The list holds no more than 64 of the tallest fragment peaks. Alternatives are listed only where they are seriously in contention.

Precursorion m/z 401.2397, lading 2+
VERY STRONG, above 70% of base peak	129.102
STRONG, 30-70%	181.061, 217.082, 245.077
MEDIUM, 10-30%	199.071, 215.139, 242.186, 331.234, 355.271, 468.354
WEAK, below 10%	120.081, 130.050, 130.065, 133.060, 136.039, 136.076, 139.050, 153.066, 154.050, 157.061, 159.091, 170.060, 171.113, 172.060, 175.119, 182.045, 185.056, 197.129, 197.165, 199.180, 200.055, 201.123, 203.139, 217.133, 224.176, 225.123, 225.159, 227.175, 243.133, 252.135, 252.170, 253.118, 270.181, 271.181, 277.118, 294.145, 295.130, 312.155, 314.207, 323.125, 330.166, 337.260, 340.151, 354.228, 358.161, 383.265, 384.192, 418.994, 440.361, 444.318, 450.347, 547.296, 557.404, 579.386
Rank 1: EDILLAK
How sure: very weak
Alternative assignments: EDLLLAK - very weak
Neutral mass: 800.465 Da
Labelled peaks, assuming the first: 331.234 = y3 +LAK | 444.318 = y4 +L | 557.404 = y5 +I | 245.077 = b2 +ED | 358.161 = b3 +I | 129.102 = y1-H2O | 201.123 = y2-NH3 | 314.207 = y3-NH3 | 340.151 = b3-H2O | 217.082 = a2 | 330.166 = a3

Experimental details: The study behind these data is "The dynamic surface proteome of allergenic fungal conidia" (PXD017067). Live conidia washed in ammonium bicarbonate, shaved with trypsin for 5 min, filtered and dried; secreted proteins purified by C4 SPE and digested. Nano-RSLC C18 reversed-phase, Q Exactive Plus/HF, positive mode, Top10 DDA with HCD. Recorded for this sample: organism: Alternaria alternata; material: resting conidia. Proteins were digested with trypsin.